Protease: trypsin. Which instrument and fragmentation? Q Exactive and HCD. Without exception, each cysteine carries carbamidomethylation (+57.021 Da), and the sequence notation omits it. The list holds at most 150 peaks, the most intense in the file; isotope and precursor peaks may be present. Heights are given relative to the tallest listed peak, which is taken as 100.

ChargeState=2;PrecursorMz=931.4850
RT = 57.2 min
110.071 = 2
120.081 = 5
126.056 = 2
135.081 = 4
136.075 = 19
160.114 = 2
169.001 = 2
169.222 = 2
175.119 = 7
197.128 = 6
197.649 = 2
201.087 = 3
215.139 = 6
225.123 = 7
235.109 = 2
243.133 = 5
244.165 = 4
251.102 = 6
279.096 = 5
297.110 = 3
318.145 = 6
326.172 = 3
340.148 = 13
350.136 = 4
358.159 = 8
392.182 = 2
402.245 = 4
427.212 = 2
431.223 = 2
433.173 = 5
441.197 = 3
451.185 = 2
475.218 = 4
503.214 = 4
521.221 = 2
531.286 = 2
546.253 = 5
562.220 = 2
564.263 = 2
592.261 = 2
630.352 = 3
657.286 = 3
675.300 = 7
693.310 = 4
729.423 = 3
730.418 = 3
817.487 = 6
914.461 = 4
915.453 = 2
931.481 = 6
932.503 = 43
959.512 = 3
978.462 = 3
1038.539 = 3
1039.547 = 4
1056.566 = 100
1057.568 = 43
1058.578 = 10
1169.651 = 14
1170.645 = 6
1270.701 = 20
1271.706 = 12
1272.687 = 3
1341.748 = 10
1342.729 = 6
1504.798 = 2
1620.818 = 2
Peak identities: 175.119 [y1 +R] | 402.245 [y3 +QV] | 531.286 [y4 +E] | 630.352 [y5 +V] | 729.423 [y6 +V] | 959.512 [y8 +TE] | 1056.566 [y9 +P] | 1169.651 [y10 +L] | 1270.701 [y11 +T] | 1504.798 [y13 +YA] | 243.133 [b2 +EL] | 358.159 [b3 +D] | 521.221 [b4 +Y] | 592.261 [b5 +A] | 693.310 [b6 +T] | 1039.547 [y9-NH3] | 225.123 [b2-H2O] | 340.148 [b3-H2O] | 503.214 [b4-H2O] | 675.300 [b6-H2O] | 215.139 [a2] | 564.263 [a5] | 931.481 [precursor 2+] | 235.109 [internal YA] | 251.102 [internal DY-CO] | 279.096 [internal DY] | 350.136 [internal DYA] | 392.182 [internal LDY] | 451.185 [internal DYAT] | 136.075 [Imm-Y] | 1057.568 [y9 isotope] | 1058.578 [y9 2nd isotope] | 1170.645 [y10 isotope] | 1271.706 [y11 isotope]
Shortlist:
- ELDYATLPTEVVEQVR | 0.99
PTMs: none
Chemical formula: C82H132N20O29
Monoisotopic mass: 1860.9469 Da
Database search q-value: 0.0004
Precursor neutral mass: 1860.955 Da